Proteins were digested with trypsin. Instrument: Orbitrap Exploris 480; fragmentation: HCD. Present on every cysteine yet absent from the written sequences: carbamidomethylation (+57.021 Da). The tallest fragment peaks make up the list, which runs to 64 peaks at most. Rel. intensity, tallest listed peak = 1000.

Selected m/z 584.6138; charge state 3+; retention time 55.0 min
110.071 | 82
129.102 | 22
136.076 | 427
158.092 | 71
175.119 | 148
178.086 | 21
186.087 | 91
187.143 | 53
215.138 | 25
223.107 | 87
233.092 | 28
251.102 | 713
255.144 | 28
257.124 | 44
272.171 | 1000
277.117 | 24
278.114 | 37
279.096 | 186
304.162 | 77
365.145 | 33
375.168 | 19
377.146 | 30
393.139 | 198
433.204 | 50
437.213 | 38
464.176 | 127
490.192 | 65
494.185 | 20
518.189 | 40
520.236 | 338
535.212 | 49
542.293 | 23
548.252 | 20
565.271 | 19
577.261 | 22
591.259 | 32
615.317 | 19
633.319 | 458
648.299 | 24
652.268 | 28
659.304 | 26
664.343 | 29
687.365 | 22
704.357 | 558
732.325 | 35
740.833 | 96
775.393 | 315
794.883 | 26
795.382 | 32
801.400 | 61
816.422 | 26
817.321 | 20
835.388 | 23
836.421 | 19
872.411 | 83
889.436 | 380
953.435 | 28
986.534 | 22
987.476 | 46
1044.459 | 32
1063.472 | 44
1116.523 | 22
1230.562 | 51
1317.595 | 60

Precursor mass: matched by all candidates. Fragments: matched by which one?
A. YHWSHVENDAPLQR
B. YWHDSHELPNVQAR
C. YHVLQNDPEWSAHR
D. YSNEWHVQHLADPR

D: YSNEWHVQHLADPR. b and y ions matched: 3 for A, 3 for B, 2 for C and 10 for D.

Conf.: high
Ion assignments: 175.119: y1, 272.171: y2, 794.883: y13^2, 251.102: b2, 365.145: b3, 494.185: b4, 817.321: b6, 1044.459: b8, 591.259: b9^2, 740.833: b12^2, 158.092: y1-17, 255.144: y2-17, 233.092: b2-18, 732.325: b12-17^2, 223.107: a2, 437.213: int. HLAD, 110.071: imm. H, 136.076: imm. Y, 795.382: y13^2 M+1
Probable second peptide in the scan: DYNAALSEER/2 at m/z 584.27, with 279.096: b2, 304.162: y2, 393.139: b3, 433.204: y3, 464.176: b4, 520.236: y4, 535.212: b5, 633.319: y5, 648.299: b6, 704.357: y6, 775.393: y7, 889.436: y8